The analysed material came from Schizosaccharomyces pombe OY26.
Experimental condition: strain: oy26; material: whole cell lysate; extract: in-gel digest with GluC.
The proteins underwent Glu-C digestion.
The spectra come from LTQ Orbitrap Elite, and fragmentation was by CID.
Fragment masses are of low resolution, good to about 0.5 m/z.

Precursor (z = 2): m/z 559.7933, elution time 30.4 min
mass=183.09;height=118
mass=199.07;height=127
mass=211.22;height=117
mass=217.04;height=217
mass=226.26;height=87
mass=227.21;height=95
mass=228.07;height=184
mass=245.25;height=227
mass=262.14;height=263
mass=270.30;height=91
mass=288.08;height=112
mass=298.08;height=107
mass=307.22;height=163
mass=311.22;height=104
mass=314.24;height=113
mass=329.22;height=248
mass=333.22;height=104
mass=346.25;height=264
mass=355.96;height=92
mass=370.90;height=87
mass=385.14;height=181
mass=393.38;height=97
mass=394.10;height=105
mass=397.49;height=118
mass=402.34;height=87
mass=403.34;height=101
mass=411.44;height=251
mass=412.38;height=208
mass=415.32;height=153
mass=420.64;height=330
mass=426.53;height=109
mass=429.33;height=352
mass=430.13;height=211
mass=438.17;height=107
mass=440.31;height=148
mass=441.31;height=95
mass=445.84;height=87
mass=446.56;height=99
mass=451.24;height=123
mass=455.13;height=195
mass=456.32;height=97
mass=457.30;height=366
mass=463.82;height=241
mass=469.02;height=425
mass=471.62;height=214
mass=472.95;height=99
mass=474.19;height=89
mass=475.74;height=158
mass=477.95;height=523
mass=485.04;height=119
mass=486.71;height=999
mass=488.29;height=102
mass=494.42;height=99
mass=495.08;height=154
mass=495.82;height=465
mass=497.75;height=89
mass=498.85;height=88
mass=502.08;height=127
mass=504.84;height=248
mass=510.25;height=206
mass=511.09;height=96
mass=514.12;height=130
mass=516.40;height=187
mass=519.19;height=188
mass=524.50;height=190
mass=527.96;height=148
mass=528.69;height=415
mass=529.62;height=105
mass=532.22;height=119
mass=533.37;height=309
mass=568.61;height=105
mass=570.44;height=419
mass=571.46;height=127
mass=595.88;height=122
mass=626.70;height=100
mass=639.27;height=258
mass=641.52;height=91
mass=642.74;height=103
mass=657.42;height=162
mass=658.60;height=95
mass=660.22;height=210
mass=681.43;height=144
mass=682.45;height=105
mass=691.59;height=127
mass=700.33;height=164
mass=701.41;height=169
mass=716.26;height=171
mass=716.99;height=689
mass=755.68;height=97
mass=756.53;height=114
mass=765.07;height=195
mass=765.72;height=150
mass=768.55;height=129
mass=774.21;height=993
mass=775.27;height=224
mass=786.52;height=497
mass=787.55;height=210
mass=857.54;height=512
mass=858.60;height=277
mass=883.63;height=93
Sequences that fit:
  RATKLSEANE	99%
Precursor error: -0.6 ppm; Matched intensity: 20%; Backbone bonds with an ion: 6 of 9; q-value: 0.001; Source protein: Uncharacterized protein C713.09 (SPBC713.09, Q9C1W6); Location: 257-266; Neutral mass: 1117.572 Da
Peak labels: 211.22 b2-NH3 | 262.14 y2 | 311.22 b3-H2O | 329.22 b3 | 333.22 y3 | 429.33 a4 or b8^2 | 440.31 b4-NH3 | 457.30 b4 | 570.44 b5 | 571.46 b5 13C | 657.42 b6 | 786.52 b7 | 787.55 b7 13C | 857.54 b8 | 858.60 b8 13C